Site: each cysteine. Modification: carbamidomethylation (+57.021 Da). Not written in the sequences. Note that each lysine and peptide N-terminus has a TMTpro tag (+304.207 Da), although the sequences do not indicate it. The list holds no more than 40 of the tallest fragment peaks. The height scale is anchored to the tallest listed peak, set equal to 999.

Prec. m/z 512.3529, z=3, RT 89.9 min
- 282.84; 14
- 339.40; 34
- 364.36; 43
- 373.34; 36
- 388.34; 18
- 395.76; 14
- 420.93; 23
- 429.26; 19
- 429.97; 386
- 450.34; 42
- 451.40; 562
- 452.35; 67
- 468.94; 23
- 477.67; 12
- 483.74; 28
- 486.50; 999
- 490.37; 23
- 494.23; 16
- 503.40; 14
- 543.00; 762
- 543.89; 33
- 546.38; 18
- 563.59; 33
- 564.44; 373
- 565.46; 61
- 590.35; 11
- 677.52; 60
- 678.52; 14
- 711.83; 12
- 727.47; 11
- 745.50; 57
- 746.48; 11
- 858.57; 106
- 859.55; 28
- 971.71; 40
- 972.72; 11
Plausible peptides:
1) IVEVLLIK	0.75
2) LVVELLIK	0.25
Annotated peaks under the best match:
- 282.84; 14 ?
- 339.40; 34 y(3)^2
- 364.36; 43 b(4)-18^2
- 373.34; 36 b(4)^2
- 388.34; 18 ?
- 395.76; 14 ?
- 420.93; 23 b(5)-18^2
- 429.26; 19 ?
- 429.97; 386 b(5)^2
- 450.34; 42 ?
- 451.40; 562 y(1)
- 452.35; 67 y(1) isotope
- 468.94; 23 ?
- 477.67; 12 ?
- 483.74; 28 ?
- 486.50; 999 b(6)^2
- 490.37; 23 ?
- 494.23; 16 ?
- 503.40; 14 ?
- 543.00; 762 b(7)^2
- 543.89; 33 ?
- 546.38; 18 ?
- 563.59; 33 ?
- 564.44; 373 y(2)
- 565.46; 61 y(2) isotope
- 590.35; 11 ?
- 677.52; 60 y(3)
- 678.52; 14 y(3) isotope
- 711.83; 12 ?
- 727.47; 11 ?
- 745.50; 57 b(4)
- 746.48; 11 b(4) isotope
- 858.57; 106 b(5)
- 859.55; 28 b(5) isotope
- 971.71; 40 b(6)
- 972.72; 11 b(6) isotope

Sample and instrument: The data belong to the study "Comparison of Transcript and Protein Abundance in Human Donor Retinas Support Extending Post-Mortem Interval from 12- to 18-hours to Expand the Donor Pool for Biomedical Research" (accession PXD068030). Biological source: Homo sapiens. Sample conditions: material: retina (macular punch inferior to fovea); mixed in multiplex: post-mortem interval 12 h and 18 h, 7 donors; fraction: high pH fraction 34% acetonitrile. The enzyme used for digestion was trypsin. Peptides were fragmented with CID and the spectra were recorded on Orbitrap Eclipse. Low-resolution MS/MS; allow 0.5 m/z on fragment masses.